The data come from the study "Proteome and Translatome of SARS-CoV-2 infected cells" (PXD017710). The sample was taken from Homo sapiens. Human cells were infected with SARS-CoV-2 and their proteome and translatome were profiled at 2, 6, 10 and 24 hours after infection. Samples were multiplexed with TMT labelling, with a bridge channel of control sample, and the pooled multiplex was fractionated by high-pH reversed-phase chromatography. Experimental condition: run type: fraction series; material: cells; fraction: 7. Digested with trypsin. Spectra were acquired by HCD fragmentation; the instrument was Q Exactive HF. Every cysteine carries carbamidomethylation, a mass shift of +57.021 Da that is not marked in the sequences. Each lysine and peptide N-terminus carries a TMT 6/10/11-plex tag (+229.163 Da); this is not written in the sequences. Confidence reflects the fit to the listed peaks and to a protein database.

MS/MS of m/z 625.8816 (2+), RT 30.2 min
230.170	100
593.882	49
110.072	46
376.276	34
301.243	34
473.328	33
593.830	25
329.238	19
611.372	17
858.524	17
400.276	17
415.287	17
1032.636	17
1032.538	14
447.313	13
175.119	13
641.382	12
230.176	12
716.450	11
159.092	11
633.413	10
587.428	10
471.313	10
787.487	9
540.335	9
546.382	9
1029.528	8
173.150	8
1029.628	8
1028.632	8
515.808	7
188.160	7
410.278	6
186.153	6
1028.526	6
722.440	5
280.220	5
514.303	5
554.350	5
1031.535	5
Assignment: VAAM[Oxidation]SVAK (confidence 0.99)
Elemental formula: C49[13C]8H101N11[15N]2O15S | Share of listed intensity explained: 53% | Cleavages seen: 7 of 7 | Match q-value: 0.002 | Measured neutral mass: 1249.749 Da
Annotated peaks: {"cleaved tag": 230.170, "a1": 301.243, "b1": 329.238, "y1": 376.276, "b2": 400.276, "y2": 447.313, "b3": 471.313, "y3": 546.382, "b4-CH4SO": 554.350, "precursor-CH4SO++": 593.882, "y4": 633.413, "b5-CH4SO": 641.382, "y5-CH4SO": 716.450, "y6-CH4SO": 787.487, "y7-CH4SO": 858.524}